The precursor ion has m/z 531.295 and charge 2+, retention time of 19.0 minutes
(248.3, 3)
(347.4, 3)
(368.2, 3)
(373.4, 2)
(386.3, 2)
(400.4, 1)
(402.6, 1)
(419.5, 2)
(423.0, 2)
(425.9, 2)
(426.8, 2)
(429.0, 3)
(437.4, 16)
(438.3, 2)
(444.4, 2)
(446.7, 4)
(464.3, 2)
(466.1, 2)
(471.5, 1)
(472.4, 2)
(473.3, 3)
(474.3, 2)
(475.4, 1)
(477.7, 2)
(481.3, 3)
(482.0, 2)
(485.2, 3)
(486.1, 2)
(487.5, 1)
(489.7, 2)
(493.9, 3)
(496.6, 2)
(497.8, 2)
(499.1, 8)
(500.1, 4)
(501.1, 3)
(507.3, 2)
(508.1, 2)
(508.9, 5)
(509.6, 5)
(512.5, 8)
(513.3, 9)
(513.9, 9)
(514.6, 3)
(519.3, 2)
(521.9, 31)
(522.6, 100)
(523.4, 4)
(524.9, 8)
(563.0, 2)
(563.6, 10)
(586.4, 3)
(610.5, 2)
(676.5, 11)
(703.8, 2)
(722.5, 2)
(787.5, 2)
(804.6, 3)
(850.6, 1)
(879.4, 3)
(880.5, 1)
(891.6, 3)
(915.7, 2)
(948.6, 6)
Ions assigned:
248.3	y2+ +TK
347.4	y3+ +V
563.6	y5+ +SE
676.5	y6+ +I
804.6	y7+ +Q
891.6	y8+ +S
948.6	y9+ +G
386.3	b4+
586.4	b6+ +IS
915.7	b9+ +EVT
437.4	y8-H2O++
368.2	b4-H2O+
522.6	precursor-H2O++
Interpretation: IGSQISEVTK
Posterior probability: 99%
Elemental formula: C45H80N12O17; Calculated monoisotopic mass: 1060.5764 Da; Neutral mass: 1060.575 Da; Residues whose order the peaks leave open: none

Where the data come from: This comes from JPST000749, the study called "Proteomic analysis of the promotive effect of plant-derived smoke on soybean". Recorded for this sample: organism: Glycine max (soybean). The proteins had been digested by trypsin. Acquired on LTQ Orbitrap. Fragment m/z values are accurate only to about 0.5.